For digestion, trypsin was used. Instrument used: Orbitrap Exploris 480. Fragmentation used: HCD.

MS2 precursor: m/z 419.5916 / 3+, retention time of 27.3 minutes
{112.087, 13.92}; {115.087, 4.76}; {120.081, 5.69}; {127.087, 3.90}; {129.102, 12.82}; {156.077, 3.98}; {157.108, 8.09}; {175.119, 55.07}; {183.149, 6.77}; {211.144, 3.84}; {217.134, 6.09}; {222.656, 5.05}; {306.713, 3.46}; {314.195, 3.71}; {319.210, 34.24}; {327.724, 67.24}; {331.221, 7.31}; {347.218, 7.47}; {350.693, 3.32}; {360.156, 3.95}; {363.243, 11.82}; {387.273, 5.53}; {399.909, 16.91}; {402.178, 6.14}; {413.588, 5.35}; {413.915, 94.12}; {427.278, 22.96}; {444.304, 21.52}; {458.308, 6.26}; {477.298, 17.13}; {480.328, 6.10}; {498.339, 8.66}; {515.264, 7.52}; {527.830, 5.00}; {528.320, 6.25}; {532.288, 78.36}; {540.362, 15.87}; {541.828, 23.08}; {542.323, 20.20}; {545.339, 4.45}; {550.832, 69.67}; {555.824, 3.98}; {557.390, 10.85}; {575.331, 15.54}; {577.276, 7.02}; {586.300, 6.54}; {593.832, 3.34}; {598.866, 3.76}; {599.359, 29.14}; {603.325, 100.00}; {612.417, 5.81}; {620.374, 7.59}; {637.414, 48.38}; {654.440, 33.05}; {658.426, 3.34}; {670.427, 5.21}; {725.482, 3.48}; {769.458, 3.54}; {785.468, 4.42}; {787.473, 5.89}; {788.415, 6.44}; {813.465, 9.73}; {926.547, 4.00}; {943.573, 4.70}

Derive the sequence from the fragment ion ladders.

Precursor m/z 419.5916, charge 3+, neutral mass 1255.753 Da.

From a start of water plus a proton (19.018), the y ions read from the C-terminal end:
y1 175.119: +156.101 = R
y2 331.221: +156.102 = R
y3 444.304: +113.083 = L/I
y4 557.390: +113.086 = L/I
y5 654.440: +97.050 = P
y6 725.482: +71.042 = A
Whole peptide (MH+) minus the last y ion: 531.28 = an unassigned stretch

Start at 1.007 (a proton) and follow the b series from the N-terminus:
b? 532.288: +531.281 = an unassigned stretch
b? 603.325: +71.037 = A
b? 813.465: +210.140 = tentatively L/I + P, order unknown
b? 926.547: +113.082 = L/I
From the last b ion to the whole peptide (MH+ - H2O): 312.20 = maybe R + R

Partial sequence: [531.281]APLLRR. Mass does not tell L from I, so L stands for either.

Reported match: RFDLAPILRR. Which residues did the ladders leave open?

531.281 = RFDL (calculated 531.281)
Peptide mass: 1255.751 Da (calculated).

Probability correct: 0.99
Identified fragments: b5 = 603.33 | p-NH3+++ = 413.92 | b4 = 532.29 | y9++ = 550.83 | y5++ = 327.72 | y1 = 175.12 | y5-NH3 = 637.41 | y5-NH3++ = 319.21 | y5 = 654.44 | b9++ = 541.83 | y3-NH3 = 427.28 | y3 = 444.30 | y9-NH3++ = 542.32 | y8++ = 477.30 | y4-NH3 = 540.36 | a5 = 575.33 | immonium R-NH3 = 112.09 | y6++ = 363.24 | y4 = 557.39 | b7 = 813.47 | y1-H2O = 157.11 | b4-NH3 = 515.26 | y2 = 331.22 | int(PI-CO) = 183.15 | b5-NH3 = 586.30 | b3-NH3 = 402.18 | int(PILR) = 480.33 | immonium F = 120.08 | p-H2O+++ = 413.59 | y3++ = 222.66 | a7 = 785.47 | b8 = 926.55 | int(PI) = 211.14 | y2-NH3 = 314.20 | y6 = 725.48 | b6++ = 350.69